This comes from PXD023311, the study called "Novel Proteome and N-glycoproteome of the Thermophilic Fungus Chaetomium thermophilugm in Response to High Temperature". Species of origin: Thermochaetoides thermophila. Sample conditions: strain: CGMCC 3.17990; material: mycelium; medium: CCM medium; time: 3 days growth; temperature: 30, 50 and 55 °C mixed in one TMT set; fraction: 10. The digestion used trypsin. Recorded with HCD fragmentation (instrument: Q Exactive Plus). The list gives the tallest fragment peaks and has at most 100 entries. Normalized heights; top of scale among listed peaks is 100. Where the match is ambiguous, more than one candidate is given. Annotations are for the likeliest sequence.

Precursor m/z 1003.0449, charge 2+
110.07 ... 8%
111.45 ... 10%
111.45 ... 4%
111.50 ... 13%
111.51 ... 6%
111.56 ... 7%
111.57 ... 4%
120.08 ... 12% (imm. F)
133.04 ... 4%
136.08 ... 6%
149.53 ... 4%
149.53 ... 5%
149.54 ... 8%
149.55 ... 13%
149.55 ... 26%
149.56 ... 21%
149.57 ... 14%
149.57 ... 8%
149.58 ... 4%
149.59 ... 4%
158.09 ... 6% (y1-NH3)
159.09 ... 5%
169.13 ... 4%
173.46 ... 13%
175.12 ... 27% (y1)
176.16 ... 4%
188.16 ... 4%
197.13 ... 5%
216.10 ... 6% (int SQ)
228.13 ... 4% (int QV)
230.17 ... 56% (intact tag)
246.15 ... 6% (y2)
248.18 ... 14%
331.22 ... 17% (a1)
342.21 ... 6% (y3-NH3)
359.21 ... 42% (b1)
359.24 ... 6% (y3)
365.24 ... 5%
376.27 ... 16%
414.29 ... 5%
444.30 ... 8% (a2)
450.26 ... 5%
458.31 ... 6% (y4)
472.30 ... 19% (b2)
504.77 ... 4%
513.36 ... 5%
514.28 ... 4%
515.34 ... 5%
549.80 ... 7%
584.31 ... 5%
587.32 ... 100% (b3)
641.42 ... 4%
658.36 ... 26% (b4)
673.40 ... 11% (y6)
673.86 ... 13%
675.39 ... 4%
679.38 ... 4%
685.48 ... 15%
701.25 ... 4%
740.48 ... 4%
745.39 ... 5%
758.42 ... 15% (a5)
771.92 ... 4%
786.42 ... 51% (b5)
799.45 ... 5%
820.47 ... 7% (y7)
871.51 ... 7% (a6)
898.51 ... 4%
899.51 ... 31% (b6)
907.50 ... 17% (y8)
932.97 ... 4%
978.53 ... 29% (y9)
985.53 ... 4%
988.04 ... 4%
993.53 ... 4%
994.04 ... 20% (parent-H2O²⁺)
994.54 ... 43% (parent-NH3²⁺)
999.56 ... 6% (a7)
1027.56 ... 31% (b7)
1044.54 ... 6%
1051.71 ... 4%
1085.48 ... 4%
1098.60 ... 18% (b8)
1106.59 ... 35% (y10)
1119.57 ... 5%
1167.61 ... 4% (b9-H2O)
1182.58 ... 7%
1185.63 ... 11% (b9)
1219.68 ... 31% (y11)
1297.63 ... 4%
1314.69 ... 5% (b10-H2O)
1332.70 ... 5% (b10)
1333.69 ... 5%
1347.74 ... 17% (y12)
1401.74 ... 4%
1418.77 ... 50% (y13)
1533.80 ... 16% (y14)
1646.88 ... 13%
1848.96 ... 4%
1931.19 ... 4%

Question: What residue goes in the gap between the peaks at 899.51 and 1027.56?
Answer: The gap equals 128.05 and corresponds to glutamine (Q), which has a residue mass of 128.06.

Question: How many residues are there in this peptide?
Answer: It has 16 residues.

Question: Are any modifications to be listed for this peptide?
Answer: Yes - a TMT 6/10/11-plex tag on the N-terminus.

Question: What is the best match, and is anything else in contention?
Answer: [TMT6plex]-ELDAQLQASFSQVLAR
Assignment confidence: very high

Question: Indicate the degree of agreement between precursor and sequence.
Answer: The error is -4.5 ppm, given a calculated m/z of 1003.0494.